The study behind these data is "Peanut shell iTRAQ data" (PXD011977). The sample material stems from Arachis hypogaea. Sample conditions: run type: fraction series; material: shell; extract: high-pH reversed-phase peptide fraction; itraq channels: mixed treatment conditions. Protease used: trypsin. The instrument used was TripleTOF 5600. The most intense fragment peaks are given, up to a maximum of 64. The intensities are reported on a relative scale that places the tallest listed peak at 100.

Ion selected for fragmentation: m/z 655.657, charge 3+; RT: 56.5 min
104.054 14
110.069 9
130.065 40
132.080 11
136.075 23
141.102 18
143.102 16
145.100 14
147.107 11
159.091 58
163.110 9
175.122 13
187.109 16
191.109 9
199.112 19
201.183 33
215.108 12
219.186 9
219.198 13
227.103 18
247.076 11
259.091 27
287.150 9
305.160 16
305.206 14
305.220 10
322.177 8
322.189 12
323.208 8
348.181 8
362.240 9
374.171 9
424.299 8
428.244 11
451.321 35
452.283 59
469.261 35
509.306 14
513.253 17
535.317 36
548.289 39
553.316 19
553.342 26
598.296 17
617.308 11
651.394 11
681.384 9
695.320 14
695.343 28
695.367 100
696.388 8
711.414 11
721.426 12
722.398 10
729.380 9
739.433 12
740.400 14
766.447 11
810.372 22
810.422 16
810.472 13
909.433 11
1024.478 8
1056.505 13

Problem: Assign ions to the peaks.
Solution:
  322.189 y2 +RF
  469.261 y3 +F
  598.296 y4 +E
  695.343 y5 +P
  348.181 y5(2+)
  810.372 y6 +D
  909.433 y7 +V
  1024.478 y8 +D
  452.283 b1 +[+304.2054]-F
  1056.505 b6
  305.160 y2-NH3
  535.317 b2-H2O
  711.414 a3
  374.171 int. PEF
  104.054 immonium M
  159.091 immonium W

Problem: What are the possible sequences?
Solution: [+304.2054]-FTWAMDVDPEFRF
Assignment confidence: 99%

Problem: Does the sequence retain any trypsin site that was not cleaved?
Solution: The number of missed sites is 1: after R12.

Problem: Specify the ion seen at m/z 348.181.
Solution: The ion y5(2+) accounts for m/z 348.181: the last 5 residues (PEFRF), charge 2+.

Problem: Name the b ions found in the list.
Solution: b1 and b6.

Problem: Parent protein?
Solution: DNA topoisomerase I (Ahy_B03g067547, A0A445A7E6), residues 958 to 970.